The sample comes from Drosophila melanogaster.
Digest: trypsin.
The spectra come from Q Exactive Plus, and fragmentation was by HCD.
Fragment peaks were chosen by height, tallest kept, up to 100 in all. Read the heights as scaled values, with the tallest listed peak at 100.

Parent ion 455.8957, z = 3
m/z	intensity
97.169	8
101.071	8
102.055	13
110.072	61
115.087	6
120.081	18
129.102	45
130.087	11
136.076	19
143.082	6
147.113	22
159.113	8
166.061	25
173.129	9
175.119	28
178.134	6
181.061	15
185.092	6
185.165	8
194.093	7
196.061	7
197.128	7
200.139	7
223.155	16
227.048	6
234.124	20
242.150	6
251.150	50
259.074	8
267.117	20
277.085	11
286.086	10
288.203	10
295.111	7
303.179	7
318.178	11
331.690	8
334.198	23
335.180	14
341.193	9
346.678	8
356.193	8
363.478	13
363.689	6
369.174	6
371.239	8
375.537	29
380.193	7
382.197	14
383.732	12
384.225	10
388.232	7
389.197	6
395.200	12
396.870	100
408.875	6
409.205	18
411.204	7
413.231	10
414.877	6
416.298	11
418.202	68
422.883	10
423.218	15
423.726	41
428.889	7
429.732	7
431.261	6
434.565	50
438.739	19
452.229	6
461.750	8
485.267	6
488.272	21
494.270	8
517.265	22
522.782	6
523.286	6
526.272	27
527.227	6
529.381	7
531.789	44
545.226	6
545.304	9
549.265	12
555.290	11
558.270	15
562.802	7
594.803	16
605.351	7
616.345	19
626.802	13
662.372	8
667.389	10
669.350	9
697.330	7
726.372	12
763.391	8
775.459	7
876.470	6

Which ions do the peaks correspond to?
y1 +R = 175.119; y2 +L = 288.203; y5 +PHM(ox) = 669.350; y5 2+ = 335.180; y6 +G = 726.372; y6 2+ = 363.689; y9 2+ +EM(ox)L = 558.270; y10 2+ +H = 626.802; y10 3+ = 418.202; b2 +LH = 251.150; b3 +E = 380.193; b4 +M(ox) = 527.227; b6 +LG = 697.330; y3-CH4SO = 371.239; y5-CH4SO = 605.351; y5-CH4SO 2+ = 303.179; y6-CH4SO = 662.372; y6-CH4SO 2+ = 331.690; y7-CH4SO = 775.459; y9-CH4SO 2+ = 526.272; y9-H2O 2+ = 549.265; y10-CH4SO 2+ = 594.803; a2 = 223.155; p-CH4SO 3+ = 434.565; imm. E = 102.055; imm. H = 110.072

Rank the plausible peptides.
LHEM(ox)LGPHM(ox)LR - confident